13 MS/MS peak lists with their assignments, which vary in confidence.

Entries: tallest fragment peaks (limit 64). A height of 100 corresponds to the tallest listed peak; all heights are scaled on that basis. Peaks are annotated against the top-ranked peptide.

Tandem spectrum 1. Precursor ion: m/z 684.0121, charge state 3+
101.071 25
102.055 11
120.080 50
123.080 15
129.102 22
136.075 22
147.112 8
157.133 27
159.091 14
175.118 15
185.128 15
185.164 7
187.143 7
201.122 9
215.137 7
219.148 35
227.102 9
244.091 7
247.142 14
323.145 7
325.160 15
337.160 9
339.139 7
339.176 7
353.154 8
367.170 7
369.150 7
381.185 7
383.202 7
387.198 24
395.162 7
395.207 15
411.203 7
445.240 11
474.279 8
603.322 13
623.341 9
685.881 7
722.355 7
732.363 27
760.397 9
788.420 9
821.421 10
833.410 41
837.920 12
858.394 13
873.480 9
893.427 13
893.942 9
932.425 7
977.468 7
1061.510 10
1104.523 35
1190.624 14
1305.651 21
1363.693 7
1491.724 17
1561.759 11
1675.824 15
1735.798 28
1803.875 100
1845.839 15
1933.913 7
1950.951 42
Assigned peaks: y1 = 175.118, y3 = 474.279, y4 = 603.322, y5 = 732.363, y6 = 833.410, y8 = 1061.510, y12 = 1561.759, y13 2+ = 837.920, y14 = 1803.875, y15 = 1950.951, b2 = 247.142, b9 = 1104.523, y15-NH3 = 1933.913, a2 = 219.148, LT-CO internal = 187.143, LT internal = 215.137, imm E = 102.055, imm F = 120.080, imm W = 159.091
Interpretation: VFEIRNTEDLTEEWLR
Confidence in the match: 0.99

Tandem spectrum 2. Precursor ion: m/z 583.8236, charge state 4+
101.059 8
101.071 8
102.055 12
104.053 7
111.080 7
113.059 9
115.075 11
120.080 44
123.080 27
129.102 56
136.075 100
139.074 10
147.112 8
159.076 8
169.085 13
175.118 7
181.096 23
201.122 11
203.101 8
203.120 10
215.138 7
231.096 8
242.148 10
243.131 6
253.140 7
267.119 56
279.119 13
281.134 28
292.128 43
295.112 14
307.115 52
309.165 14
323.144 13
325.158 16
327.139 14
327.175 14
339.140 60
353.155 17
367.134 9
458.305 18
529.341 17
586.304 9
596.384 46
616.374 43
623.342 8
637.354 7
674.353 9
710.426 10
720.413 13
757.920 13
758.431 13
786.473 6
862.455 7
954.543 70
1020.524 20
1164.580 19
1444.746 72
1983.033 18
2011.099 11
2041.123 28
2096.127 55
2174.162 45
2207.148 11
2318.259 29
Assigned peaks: y1 = 175.118, y5 = 596.384, y6 = 710.426, y8 = 954.543, y11 2+ = 674.353, y12 = 1444.746, y17 = 2041.123, b2 = 292.128, imm Q = 101.071, imm E = 102.055, imm F = 120.080, imm Y = 136.075
Interpretation: YQLEIKIPETYPFNPPKVR
Confidence in the match: 0.90

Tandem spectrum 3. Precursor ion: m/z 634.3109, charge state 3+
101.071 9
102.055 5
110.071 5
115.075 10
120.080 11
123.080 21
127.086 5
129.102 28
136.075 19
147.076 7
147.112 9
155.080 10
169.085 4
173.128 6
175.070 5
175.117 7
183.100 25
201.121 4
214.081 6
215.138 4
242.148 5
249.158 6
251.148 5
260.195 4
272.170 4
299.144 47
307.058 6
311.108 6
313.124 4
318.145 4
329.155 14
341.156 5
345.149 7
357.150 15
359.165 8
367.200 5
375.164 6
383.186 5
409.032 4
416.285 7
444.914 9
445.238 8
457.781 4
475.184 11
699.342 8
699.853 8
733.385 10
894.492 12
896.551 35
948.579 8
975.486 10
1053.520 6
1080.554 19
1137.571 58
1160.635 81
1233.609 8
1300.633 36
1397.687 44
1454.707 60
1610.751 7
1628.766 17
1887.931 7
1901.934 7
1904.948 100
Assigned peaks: y1 = 175.117, b2 = 201.121, b4 = 445.238, b13 = 1397.687, b14 = 1454.707, a2 = 173.128, imm E = 102.055, imm F = 120.080
Interpretation: VTFPNGFTLEGSFGSGAGR
Confidence in the match: 0.90

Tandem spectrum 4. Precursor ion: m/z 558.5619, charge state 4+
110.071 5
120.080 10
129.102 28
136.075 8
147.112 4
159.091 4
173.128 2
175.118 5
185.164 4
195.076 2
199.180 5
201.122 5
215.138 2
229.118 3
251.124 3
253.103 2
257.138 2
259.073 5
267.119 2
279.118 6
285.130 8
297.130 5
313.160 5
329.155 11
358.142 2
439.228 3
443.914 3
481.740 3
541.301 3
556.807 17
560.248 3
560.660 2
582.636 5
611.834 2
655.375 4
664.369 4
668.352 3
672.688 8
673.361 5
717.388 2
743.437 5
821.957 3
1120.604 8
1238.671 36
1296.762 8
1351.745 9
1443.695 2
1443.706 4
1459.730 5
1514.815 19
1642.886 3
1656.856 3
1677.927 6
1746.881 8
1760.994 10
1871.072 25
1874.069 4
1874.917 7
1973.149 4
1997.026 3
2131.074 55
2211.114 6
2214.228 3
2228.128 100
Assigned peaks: y1 = 175.118, y6 = 743.437, y12 = 1296.762, y16 = 1760.994, y17 = 1874.069, y18 = 1973.149, b2 = 259.073, b3 = 358.142, b2-CH4SO = 195.076, imm H = 110.071
Interpretation: [Gln->pyro-Glu]-QM[Oxidation]VIDVLHPGKATVPKTEIR
Confidence in the match: 0.90

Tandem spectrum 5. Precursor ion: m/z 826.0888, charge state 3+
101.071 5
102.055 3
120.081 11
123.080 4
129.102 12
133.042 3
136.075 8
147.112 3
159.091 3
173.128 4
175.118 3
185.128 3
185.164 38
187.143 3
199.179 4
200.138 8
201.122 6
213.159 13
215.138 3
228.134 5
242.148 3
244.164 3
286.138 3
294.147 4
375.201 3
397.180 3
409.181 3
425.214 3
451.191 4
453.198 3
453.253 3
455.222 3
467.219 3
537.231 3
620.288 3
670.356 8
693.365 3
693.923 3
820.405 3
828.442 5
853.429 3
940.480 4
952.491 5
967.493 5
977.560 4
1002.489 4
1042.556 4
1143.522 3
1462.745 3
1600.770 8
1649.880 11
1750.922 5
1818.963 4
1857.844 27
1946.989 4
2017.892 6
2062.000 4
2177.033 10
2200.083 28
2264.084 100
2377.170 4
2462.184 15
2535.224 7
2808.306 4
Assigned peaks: y1 = 147.112, y2 = 294.147, y4 = 537.231, y12 = 1462.745, y19 = 2264.084, y20 = 2377.170, b2 = 213.159, y1-H2O = 129.102, y19-CH4SO = 2200.083, a2 = 185.164, prec-NH3 3+ = 820.405, imm Q = 101.071, imm E = 102.055
Interpretation: VISDEDLELLLDRSDLIDQM[Oxidation]K
Confidence in the match: 0.90

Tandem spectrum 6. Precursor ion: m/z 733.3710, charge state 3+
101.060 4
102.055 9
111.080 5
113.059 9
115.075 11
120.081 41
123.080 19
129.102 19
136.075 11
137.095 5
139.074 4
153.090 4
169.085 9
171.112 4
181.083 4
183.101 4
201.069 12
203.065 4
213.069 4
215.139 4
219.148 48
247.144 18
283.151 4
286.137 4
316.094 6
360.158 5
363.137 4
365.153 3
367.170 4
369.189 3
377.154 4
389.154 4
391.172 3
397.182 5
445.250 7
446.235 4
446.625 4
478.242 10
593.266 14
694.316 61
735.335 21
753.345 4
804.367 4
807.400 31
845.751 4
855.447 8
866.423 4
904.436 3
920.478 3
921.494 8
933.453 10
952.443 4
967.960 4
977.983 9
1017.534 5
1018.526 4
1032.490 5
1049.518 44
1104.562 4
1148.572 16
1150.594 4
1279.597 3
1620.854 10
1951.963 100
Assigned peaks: y4 = 478.242, y5 = 593.266, y6 = 694.316, y7 = 807.400, y8 = 920.478, y9 = 1049.518, y15 = 1620.854, y18 = 1951.963, b2 = 247.144, b10-H2O = 1032.490, b18-H2O 2+ = 967.960, a2 = 219.148, LT internal = 215.139, imm E = 102.055, imm F = 120.081
Interpretation: VFSEDGTSKVVEILTDMTAR
Confidence in the match: 0.90

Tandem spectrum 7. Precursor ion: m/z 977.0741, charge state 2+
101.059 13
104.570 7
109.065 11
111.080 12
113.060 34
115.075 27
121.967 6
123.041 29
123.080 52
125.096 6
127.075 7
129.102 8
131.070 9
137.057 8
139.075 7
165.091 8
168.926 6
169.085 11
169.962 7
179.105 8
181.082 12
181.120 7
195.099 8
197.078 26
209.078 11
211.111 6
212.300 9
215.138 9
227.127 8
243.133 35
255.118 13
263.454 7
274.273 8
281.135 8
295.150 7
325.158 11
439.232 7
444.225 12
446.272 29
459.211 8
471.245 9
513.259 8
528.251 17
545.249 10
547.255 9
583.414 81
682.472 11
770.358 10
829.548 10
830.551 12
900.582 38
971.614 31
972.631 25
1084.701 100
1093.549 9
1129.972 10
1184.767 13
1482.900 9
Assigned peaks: y5 = 583.414, y6 = 682.472, y7 = 829.548, y8 = 900.582, y9 = 971.614, y10 = 1084.701, y14 = 1482.900, b2 = 243.133, b4 = 471.245, b7 = 770.358, y1-H2O = 129.102, a2 = 215.138
Interpretation: ELLDGNQVLAAFVPLLLK
Confidence in the match: 0.90

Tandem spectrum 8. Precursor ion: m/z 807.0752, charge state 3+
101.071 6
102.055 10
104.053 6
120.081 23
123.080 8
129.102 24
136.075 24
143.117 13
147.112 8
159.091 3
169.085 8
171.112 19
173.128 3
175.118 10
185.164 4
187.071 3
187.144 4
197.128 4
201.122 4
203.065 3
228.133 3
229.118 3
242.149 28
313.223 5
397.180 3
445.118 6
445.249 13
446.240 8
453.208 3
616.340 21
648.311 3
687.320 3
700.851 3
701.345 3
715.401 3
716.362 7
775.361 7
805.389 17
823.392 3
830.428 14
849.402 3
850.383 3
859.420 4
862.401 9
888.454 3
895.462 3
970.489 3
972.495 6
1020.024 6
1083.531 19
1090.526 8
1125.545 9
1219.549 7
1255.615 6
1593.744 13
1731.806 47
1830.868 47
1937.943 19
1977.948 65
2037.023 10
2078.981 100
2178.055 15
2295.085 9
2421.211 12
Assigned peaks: y1 = 175.118, y7 = 859.420, y8 = 972.495, y12 2+ = 700.851, y15 = 1731.806, y16 = 1830.868, y17 = 1977.948, y18 = 2078.981, y19 = 2178.055, b2 = 171.112, b3 = 242.149, a2 = 143.117, VT-CO internal = 173.128, DA internal = 187.071, VT internal = 201.122, SD internal = 203.065, LN internal = 228.133, AKI internal = 313.223, imm Q = 101.071, imm E = 102.055, imm F = 120.081
Interpretation: GLAVTFVSDENDAKILNDVQDR
Confidence in the match: 0.90

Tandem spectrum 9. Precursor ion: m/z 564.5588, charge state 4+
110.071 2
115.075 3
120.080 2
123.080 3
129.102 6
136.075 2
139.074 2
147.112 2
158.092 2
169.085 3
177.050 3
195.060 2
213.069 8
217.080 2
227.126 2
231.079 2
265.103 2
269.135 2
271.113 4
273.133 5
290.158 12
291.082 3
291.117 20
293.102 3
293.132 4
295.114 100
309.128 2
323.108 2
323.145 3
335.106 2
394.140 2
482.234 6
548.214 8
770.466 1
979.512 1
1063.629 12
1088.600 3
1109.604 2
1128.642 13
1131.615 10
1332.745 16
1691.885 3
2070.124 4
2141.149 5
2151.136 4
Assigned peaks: y4 = 482.234, y9 = 979.512, y18 = 2070.124, y19 = 2141.149, a2 = 158.092, imm H = 110.071, imm Y = 136.075
Interpretation: NADELVKQKIHPTSVISGYR
Confidence in the match: 0.60
Runners-up: another sequence or form 0.40

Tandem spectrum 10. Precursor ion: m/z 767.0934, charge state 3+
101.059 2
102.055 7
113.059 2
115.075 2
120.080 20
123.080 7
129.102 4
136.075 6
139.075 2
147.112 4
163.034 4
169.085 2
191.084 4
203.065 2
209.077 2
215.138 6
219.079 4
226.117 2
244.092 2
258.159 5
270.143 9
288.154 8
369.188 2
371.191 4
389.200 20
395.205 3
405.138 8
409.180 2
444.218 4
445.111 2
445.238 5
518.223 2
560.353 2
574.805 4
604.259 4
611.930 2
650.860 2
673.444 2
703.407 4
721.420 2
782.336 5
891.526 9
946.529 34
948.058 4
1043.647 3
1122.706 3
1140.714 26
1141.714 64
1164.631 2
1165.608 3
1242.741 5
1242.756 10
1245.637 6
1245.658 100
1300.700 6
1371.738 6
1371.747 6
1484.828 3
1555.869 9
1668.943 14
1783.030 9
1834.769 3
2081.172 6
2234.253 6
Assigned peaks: y1 = 147.112, y6 = 703.407, y12 = 1300.700, y12 2+ = 650.860, y13 = 1371.747, y14 = 1484.828, y15 = 1555.869, y16 = 1668.943, y17 2+ = 891.526, y18 2+ = 948.058, y20 = 2081.172, b2 = 219.079, b4 = 405.138, b5 = 518.223, y1-H2O = 129.102, a2 = 191.084, imm E = 102.055
Interpretation: M[Oxidation]ADAIILAIAGGQELLAQTQKK
Confidence in the match: 0.90

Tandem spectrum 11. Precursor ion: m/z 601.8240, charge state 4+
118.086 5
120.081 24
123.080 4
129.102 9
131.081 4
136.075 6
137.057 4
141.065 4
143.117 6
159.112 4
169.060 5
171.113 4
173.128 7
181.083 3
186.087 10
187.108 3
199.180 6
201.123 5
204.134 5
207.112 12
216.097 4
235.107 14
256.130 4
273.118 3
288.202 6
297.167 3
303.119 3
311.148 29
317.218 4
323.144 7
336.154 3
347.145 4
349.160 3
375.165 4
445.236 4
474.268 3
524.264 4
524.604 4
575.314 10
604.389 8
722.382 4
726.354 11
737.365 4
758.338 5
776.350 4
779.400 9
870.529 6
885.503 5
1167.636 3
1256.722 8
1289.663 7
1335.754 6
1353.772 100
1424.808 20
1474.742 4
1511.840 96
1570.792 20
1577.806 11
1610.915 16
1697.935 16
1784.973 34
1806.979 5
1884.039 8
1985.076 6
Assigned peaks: y2 = 204.134, y3 = 317.218, y3 2+ = 159.112, y7 = 870.529, y10 = 1256.722, y11 = 1353.772, y12 = 1424.808, y13 = 1511.840, y14 = 1610.915, y15 = 1697.935, y16 = 1784.973, y17 = 1884.039, y18 = 1985.076, b2 = 186.087, b3 = 273.118, y1-H2O = 129.102, y2-NH3 = 187.108, y11-H2O = 1335.754, b2-NH3 = 169.060, b8-H2O = 776.350, IG-CO internal = 143.117, IG internal = 171.113, TV-CO internal = 173.128, TV internal = 201.123, SF-CO internal = 207.112, SF internal = 235.107, SAP internal = 256.130, SFT internal = 336.154, imm F = 120.081
Interpretation: ANSFTVSSVSAPSWLHRFIIGK
Confidence in the match: 0.99

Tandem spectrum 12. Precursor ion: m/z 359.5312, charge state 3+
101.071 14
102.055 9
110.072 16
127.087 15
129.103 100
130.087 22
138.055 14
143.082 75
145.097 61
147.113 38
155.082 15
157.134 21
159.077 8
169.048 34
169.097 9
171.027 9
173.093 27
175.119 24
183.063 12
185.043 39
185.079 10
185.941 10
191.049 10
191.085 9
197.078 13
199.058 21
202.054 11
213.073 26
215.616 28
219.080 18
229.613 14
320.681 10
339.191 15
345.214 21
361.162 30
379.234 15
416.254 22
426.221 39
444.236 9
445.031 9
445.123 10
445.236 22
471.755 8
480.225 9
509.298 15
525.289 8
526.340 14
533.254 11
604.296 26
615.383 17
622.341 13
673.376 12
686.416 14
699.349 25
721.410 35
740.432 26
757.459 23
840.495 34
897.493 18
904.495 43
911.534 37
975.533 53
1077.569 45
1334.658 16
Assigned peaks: y1 = 147.113, y3 = 345.214, y4 = 416.254, y6 = 615.383, y7 = 686.416, y8 = 757.459, y8 2+ = 379.234, y9 = 904.495, y10 = 975.533, b2 = 173.093, y1-H2O = 129.103, y1-NH3 = 130.087, y5-H2O = 526.340, y8-NH3 = 740.432, y9-CH4SO = 840.495, y9-NH3 2+ = 444.236, y10-CH4SO = 911.534, b2-H2O = 155.082, a2 = 145.097
Interpretation: TAM[Oxidation]AAAKAPTK
Confidence in the match: 0.99

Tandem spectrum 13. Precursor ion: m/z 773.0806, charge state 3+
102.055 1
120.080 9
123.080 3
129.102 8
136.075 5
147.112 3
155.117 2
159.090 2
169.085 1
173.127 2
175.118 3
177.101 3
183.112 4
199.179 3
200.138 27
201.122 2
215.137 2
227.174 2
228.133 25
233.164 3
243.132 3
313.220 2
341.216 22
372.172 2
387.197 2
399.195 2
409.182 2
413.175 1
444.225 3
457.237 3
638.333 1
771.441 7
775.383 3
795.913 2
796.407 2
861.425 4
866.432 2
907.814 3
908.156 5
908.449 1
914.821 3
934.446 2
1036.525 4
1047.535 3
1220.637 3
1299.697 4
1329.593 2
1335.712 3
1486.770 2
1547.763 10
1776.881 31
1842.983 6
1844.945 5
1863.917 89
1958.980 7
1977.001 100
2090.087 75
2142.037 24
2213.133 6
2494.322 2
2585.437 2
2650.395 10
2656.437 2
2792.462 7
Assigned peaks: y1 = 175.118, y10 = 1220.637, y13 2+ = 795.913, y15 = 1776.881, y16 = 1863.917, y17 = 1977.001, y18 = 2090.087, b2 = 228.133, b3 = 341.216, y17-H2O = 1958.980, a2 = 200.138, a3 = 313.220, LS-CO internal = 173.127, LS-H2O internal = 183.112, LL-CO internal = 199.179, LS internal = 201.122, LE-CO internal = 215.137, LL internal = 227.174, LE internal = 243.132, imm E = 102.055, imm Y = 136.075
Interpretation: NLLLSGEQLEASRNIVQNYR
Confidence in the match: 0.90

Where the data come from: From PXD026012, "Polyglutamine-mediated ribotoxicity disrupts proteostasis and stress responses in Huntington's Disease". Species in the dataset: Homo sapiens and Mus musculus. Polysome or detergent-resistant aggregate proteins precipitated with methanol-chloroform, reduced, alkylated and trypsin digested in urea. Peptides were separated by nanoLC on a C18 EASY-Spray column and analysed by data-dependent MS/MS on a Q Exactive Plus or Orbitrap Elite. For digestion, trypsin was used. Multiply charged fragments may be listed at their singly charged m/z, since the data were charge-deconvoluted.